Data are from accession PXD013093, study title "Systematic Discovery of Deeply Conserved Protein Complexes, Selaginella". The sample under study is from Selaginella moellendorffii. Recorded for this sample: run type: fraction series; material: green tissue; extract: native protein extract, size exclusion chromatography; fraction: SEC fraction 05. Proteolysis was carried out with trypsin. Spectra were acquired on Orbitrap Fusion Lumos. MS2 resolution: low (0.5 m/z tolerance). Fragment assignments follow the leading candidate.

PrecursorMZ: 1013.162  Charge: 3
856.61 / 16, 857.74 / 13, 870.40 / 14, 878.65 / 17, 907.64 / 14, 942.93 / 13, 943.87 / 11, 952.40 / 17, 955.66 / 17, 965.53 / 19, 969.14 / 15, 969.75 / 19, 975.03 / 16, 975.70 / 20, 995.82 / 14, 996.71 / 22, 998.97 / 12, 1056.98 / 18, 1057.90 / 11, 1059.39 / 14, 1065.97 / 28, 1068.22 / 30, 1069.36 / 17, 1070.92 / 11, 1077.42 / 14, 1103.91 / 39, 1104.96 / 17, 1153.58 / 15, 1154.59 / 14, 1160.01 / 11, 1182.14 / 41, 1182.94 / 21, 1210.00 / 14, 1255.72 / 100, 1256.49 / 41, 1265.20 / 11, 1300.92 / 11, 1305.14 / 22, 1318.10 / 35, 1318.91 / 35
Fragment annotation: {"856.61": "y8", "955.66": "y9", "1068.22": "y19²⁺", "1103.91": "y20²⁺", "1153.58": "b11 or y21²⁺", "1210.00": "b22²⁺", "1300.92": "b12 or y12-H2O", "1305.14": "y24²⁺", "1318.10": "b24²⁺", "1318.91": "y12"}
Candidates, best first:
1. DGEQVFGVAHIFASFNDTFVHVTDLSGK: 90%
Formula: C138H201N35O43
Theoretical neutral mass: 3036.4618 Da
Matched intensity: 28%
Bonds covered: 8 of 27
Protein's organism: Selaginella moellendorffii